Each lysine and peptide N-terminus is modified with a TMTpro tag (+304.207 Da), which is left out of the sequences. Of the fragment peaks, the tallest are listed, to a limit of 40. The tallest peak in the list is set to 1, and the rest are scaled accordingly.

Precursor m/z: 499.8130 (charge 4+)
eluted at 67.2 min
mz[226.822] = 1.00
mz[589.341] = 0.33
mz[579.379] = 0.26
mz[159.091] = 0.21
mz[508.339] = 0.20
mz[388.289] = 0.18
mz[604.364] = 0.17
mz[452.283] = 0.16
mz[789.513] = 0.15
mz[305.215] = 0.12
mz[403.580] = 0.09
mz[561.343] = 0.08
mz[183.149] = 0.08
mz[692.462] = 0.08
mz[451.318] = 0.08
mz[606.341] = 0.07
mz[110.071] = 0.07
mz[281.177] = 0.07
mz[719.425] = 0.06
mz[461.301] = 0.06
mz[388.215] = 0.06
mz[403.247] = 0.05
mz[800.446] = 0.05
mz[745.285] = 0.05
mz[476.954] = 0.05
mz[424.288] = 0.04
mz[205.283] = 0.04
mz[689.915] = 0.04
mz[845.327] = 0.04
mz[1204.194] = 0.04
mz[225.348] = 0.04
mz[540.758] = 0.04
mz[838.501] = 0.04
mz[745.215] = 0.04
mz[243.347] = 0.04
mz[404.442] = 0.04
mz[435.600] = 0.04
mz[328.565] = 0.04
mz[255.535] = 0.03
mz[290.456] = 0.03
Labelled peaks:
451.318: y1 +K
508.339: y2 +G
579.379: y3 +A
692.462: y4 +L
789.513: y5 +P
452.283: b1 +F
589.341: b2 +H
388.215: b3^2 +W
604.364: b4^2 +K
403.247: b4^3
435.600: b5^3 +P
424.288: a1
561.343: a2
110.071: immonium H
159.091: immonium W
305.215: whole tag
Best candidate: FHWKPLAGK
Probability correct: 99%
Lower-ranked matches: -
Modified residues: only the fixed ones | Chemical formula: C78[13C]21H153N17[15N]6O19 | Mass error: -0.5 ppm | Cleavages seen: 8 of 8 | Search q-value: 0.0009 | Stretches of unproven order: none

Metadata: The protease used was trypsin. MS used: Orbitrap Fusion Lumos.